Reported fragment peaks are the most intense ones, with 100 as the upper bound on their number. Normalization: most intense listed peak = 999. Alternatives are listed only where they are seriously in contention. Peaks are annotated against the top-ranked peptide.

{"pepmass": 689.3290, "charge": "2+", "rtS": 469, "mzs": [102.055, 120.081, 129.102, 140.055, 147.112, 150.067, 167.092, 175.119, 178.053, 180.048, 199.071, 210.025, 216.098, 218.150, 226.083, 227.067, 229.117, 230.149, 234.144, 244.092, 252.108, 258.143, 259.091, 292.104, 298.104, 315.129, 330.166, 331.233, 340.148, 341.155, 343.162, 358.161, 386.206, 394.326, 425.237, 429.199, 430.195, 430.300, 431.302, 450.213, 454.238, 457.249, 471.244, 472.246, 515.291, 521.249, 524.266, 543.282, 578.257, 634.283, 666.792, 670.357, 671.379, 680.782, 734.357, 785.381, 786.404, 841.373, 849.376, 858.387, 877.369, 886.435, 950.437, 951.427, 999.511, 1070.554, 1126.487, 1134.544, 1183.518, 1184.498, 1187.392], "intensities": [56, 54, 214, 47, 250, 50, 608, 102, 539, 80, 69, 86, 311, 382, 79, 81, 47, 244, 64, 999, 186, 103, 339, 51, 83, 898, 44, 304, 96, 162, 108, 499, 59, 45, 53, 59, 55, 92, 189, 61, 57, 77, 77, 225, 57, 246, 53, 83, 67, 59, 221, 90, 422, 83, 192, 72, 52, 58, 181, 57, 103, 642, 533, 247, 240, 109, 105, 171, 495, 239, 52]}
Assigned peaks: 175.119 -> y1 +R; 450.213 -> y3 +QM(+15.99); 521.249 -> y4 +A; 734.357 -> y6 +NV; 849.376 -> y7 +D; 950.437 -> y8 +T; 1134.544 -> y10 +AI; 244.092 -> b2 +NE; 315.129 -> b3 +A; 457.249 -> y4-CH4SO; 670.357 -> y6-CH4SO; 886.435 -> y8-CH4SO; 1070.554 -> y10-CH4SO; 226.083 -> b2-H2O; 227.067 -> b2-NH3; 298.104 -> b3-NH3; 216.098 -> a2; 330.166 -> int(ITD); 430.195 -> int(TDNV); 102.055 -> E immonium
Candidate: NEAITDNVAQM(+15.99)R (0.90)
PTMs: oxidation on M11 | Molecular formula: C54H92N18O22S | Matched intensity: 38% | Backbone bonds with an ion: 8 of 11 | Source protein: FK506-binding protein 5 (fkbp5, Q54G21) | Organism: Dictyostelium discoideum | Measured neutral mass: 1376.643 Da

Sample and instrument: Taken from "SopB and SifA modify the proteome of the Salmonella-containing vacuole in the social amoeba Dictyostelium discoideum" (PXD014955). The study covers Dictyostelium discoideum and Salmonella enterica subsp. enterica serovar Typhimurium str. 14028S. Experimental condition: fraction: gel slice 3. Proteins were proteolysed with trypsin. Data were collected with HCD fragmentation on Q Exactive.